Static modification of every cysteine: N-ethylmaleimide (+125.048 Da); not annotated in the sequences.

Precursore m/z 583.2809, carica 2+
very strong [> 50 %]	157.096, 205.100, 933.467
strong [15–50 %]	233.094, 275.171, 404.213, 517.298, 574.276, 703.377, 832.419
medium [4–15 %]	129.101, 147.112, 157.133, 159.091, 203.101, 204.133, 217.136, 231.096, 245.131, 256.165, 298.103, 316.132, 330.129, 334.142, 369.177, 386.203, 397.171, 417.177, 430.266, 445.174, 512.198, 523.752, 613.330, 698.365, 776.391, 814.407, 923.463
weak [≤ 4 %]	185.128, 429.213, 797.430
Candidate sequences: {"TMTEWLEAGK": 0.99}
Formula: C51H80N12O17S
Monoisotopic mass: 1164.5485 Da
Share of listed intensity explained: 71%
Bonds covered: 8 of 9
Residues whose order the peaks leave open: T1-M2
Assigned peaks: 147.112 [y1]; 204.133 [y2]; 275.171 [y3]; 404.213 [y4]; 517.298 [y5]; 703.377 [y6]; 832.419 [y7]; 933.467 [y8]; 233.094 [b2]; 334.142 [b3]; 129.101 [y1-H2O]; 386.203 [y4-H2O]; 814.407 [y7-H2O]; 523.752 [y9-H2O 2+]; 316.132 [b3-H2O]; 445.174 [b4-H2O]; 205.100 [a2]; 574.276 [precursor-H2O 2+]; 203.101 [int(TE-CO)]; 231.096 [int(TE)]; 417.177 [int(TEW)]; 429.213 [int(EWL)]; 159.091 [W immonium]

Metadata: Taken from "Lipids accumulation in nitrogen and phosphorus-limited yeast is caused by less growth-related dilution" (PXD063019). The study's record names Yarrowia lipolytica and Rhodotorula toruloides. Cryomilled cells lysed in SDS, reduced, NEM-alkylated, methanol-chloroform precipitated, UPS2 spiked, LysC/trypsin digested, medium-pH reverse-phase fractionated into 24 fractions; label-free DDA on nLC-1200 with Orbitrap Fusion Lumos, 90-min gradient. Sample details: strain: IFO0880; material: cells; method: label-free data-dependent acquisition, Orbitrap Fusion Lumos. Digestion enzyme: trypsin. Precursor fragmentation: HCD.